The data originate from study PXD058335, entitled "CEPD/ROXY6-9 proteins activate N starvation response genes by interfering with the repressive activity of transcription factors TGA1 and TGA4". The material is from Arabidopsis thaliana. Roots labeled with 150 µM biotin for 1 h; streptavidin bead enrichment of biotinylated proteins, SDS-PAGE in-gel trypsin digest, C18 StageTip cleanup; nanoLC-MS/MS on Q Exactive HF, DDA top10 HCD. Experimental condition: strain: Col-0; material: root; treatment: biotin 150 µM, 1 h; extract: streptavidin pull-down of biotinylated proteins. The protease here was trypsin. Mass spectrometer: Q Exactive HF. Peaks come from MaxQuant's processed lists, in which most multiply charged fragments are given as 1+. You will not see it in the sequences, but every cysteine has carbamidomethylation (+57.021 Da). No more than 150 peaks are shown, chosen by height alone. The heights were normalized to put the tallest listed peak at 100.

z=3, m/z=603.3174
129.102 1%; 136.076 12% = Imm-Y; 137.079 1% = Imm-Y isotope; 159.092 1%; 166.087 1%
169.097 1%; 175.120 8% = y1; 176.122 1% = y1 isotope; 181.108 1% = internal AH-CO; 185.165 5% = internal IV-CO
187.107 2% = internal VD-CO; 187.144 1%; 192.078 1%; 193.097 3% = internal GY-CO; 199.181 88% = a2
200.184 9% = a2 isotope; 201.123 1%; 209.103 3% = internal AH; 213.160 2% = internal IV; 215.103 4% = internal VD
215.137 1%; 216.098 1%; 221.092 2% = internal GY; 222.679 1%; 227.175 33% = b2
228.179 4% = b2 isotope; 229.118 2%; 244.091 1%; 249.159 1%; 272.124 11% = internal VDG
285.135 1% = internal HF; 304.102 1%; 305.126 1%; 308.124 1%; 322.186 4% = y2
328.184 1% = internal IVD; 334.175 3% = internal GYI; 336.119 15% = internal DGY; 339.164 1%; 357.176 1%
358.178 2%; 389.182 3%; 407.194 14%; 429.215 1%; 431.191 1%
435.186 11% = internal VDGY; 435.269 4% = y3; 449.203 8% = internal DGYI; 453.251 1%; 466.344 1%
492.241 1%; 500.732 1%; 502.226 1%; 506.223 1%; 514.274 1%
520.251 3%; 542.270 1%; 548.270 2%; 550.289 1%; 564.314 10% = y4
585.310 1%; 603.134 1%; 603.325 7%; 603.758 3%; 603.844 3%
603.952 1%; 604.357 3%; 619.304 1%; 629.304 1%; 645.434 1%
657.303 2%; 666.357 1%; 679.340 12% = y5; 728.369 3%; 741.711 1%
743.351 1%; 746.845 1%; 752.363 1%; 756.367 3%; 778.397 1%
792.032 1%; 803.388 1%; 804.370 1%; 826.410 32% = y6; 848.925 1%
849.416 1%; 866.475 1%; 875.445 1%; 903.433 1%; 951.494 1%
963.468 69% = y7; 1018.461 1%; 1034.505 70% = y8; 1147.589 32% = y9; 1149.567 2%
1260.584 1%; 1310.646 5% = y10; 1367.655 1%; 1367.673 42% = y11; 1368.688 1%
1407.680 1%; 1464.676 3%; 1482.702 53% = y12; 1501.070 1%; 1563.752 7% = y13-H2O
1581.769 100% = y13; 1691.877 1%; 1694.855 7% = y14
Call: LIVDGYIAHFDEIFR, 0.99
Calculated monoisotopic mass: 1806.9305 Da; Share of listed intensity explained: 87%; Measured neutral mass: 1806.930 Da; Residues the ladder does not order: none